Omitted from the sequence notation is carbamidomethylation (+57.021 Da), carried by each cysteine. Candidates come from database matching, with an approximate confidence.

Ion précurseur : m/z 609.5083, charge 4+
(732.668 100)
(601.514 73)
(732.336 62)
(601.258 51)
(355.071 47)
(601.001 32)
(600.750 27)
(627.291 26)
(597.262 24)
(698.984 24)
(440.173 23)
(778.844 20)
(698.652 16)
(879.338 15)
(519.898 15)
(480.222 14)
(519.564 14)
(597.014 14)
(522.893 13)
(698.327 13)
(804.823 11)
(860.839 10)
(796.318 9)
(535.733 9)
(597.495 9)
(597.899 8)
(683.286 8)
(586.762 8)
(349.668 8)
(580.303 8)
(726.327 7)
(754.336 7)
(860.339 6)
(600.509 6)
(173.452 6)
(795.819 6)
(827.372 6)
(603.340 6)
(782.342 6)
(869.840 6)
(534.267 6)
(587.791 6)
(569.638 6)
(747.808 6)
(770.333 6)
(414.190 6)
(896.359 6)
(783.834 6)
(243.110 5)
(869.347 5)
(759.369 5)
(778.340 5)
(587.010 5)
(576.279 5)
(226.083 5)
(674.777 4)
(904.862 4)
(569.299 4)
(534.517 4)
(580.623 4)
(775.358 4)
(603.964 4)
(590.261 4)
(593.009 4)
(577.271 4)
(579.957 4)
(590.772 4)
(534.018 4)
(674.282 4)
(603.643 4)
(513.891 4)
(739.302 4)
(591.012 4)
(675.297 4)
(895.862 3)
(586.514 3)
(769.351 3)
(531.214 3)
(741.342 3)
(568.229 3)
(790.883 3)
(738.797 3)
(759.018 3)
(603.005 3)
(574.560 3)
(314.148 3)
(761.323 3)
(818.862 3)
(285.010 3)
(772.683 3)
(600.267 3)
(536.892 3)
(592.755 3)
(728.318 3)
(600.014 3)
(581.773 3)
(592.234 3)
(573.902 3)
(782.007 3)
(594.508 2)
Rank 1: HGGDLFAENENRDTPCDCAEK - 0.90
Modified residues: only the fixed ones
Theoretical neutral mass: 2433.9914 Da
Precursor error: +5.2 ppm
Backbone bonds with an ion: 9 of 20
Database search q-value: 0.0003
From protein: Ankyrin repeat and IBR domain-containing protein 1 (Ankib1, Q6ZPS6)
Location: 168-188
Species: Mus musculus
Precursor neutral mass: 2434.004 Da
Residues the ladder does not order: H1-L5, R12-D13, P15-K21
Ions assigned: 879.338 is y_7, 440.173 is y_7^2, 683.286 is y_11^2, 747.808 is y_12^2, 804.823 is y_13^2, 536.892 is y_13^3, 869.347 is y_14^2, 904.862 is y_15^2, 480.222 is b_5, 627.291 is b_6, 314.148 is b_6^2, 698.327 is b_7, 349.668 is b_7^2, 827.372 is b_8, 414.190 is b_8^2, 535.733 is b_10^2, 592.755 is b_11^2, 728.318 is b_13^2, 778.844 is b_14^2, 519.564 is b_14^3, 674.282 is y_11-H2O^2, 738.797 is y_12-H2O^2, 795.819 is y_13-H2O^2, 796.318 is y_13-NH3^2, 860.339 is y_14-H2O^2, 860.839 is y_14-NH3^2, 895.862 is y_15-H2O^2, 896.359 is y_15-NH3^2, 770.333 is b_14-NH3^2, 818.862 is b_15-NH3^2, 519.898 is b_14^3+i, 674.777 is y_11-H2O^2+i, 739.302 is y_12-H2O^2+i

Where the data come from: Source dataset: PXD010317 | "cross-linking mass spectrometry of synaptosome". The sample was prepared from Mus musculus. Sample details: run type: fraction series; strain: C57BL/6; material: cerebellum; extract: synaptosome fraction; treatment: DSSO cross-linking; fraction: SCX fraction 19. Protein digestion was performed with trypsin. Fragment spectra were generated by CID and measured on LTQ Orbitrap Elite.